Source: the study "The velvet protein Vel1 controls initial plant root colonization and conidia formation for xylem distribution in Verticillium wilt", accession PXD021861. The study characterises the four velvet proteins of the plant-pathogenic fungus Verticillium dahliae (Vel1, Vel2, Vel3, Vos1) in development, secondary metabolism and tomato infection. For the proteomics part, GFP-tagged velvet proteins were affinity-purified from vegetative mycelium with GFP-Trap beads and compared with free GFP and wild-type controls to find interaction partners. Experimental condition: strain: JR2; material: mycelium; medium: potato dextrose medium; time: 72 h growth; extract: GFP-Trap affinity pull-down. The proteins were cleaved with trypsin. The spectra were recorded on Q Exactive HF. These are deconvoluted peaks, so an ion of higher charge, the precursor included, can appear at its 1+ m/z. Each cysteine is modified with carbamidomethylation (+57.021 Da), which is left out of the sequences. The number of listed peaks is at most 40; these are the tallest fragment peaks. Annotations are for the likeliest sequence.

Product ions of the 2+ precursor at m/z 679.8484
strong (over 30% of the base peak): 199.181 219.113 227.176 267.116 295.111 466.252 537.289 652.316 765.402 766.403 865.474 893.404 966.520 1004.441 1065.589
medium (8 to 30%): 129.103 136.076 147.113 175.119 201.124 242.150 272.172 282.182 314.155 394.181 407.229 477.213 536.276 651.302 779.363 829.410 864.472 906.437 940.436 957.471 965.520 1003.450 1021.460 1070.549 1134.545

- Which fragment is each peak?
  136.076: Y immonium, 175.119: y1, 267.116: a2, 295.111: b2, 394.181: b3, 466.252: y4, 477.213: b4-H2O, 537.289: y5, 652.316: y6, 765.402: y7, 864.472: y8, 965.520: y9

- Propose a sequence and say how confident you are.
  YMVTVIDAPGHR
Confidence in the match: 99%

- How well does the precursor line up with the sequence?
  +0.7 ppm, based on a calculated m/z of 679.8479.